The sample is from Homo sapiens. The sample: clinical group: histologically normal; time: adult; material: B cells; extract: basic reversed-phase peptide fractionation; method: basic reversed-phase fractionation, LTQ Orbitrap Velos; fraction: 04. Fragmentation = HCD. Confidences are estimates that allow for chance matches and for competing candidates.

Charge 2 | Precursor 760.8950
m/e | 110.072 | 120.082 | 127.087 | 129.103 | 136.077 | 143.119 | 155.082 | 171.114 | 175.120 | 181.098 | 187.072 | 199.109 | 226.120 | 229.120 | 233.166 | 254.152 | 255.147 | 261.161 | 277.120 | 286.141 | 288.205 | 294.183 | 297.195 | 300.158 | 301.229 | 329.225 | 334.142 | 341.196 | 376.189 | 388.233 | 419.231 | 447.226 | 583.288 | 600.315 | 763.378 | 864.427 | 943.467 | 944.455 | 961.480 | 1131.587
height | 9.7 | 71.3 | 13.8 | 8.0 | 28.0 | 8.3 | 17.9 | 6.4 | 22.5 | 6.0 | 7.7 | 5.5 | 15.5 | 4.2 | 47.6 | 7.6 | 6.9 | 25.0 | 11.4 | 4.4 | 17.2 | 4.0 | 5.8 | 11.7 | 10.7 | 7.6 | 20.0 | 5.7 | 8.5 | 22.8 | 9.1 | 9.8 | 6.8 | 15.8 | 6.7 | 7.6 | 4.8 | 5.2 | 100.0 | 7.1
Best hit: LFEGIPTYPDVNR 0.99
Molecular formula: C70H105N17O21
Theoretical neutral mass: 1519.7671 Da
Taxon: Homo sapiens
Order taken from the database: L1-F2, P9-D10, V11-N12
Fragment ions: 961.480 -> y8, 120.082 -> Imm-F, 233.166 -> a2, 136.077 -> Imm-Y, 261.161 -> b2, 388.233 -> y3, 175.120 -> y1, 334.142 -> FEG internal, 600.315 -> y5, 300.158 -> EGI internal, 277.120 -> FE internal, 447.226 -> b4, 419.231 -> a4, 143.119 -> GI-CO internal, 187.072 -> EG internal, 864.427 -> y7, 1131.587 -> y10, 583.288 -> y5-NH3, 763.378 -> y6, 171.114 -> GI internal, 181.098 -> PT-H2O internal, 199.109 -> PT internal, 944.455 -> y8-NH3, 943.467 -> y8-H2O